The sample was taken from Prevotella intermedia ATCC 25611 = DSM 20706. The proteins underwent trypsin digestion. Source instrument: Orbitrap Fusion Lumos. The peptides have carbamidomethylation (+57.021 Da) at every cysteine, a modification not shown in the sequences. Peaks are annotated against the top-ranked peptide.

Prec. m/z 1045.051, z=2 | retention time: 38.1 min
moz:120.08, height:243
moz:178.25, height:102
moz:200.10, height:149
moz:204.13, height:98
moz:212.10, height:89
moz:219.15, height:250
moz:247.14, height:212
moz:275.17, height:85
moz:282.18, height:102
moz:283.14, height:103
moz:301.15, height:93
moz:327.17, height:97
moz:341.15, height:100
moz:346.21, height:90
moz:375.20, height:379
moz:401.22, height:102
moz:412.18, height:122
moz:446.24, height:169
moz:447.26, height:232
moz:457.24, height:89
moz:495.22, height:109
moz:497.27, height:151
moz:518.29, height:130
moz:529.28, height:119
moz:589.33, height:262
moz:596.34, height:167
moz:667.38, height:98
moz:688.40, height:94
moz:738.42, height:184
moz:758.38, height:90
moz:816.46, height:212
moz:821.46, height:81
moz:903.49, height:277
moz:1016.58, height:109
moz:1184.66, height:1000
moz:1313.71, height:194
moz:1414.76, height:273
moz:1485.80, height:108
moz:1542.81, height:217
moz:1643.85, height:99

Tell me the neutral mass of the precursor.
2088.087 Da, found by subtracting 1.00728 from the m/z and multiplying the difference by 2.

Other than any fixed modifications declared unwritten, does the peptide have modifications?
The answer is no.

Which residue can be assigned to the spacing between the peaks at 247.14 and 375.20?
Observed 128.06, residue mass 128.06, matched to glutamine (Q).

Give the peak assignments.
y2 +GK at 204.13, y3 +A at 275.17, y4 +A at 346.21, y5 +T at 447.26, y6 +A at 518.29, y7 +A at 589.33, y8 +V at 688.40, y10 +GA at 816.46, y11 +S at 903.49, y12 +L at 1016.58, y14 +PA at 1184.66, y15 +E at 1313.71, y16 +T at 1414.76, y17 +A at 1485.80, y18 +G at 1542.81, y19 +T at 1643.85, b2 +FV at 247.14, b3 +Q at 375.20, b4 +A at 446.24, b5-H2O at 529.28, b8-H2O at 758.38, a2 at 219.15, int QA at 200.10, int PAL at 282.18, int QAT-H2O at 283.14, int QAT at 301.15, int PALSGA at 497.27, imm. F at 120.08

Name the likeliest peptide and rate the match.
FVQATGATEPALSGAVAATAAGK
Match confidence: 99%
Runners-up: -

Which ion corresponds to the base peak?
That's y14 at m/z 1184.66, in other words the last 14 residues (PALSGAVAATAAGK), charge 1+.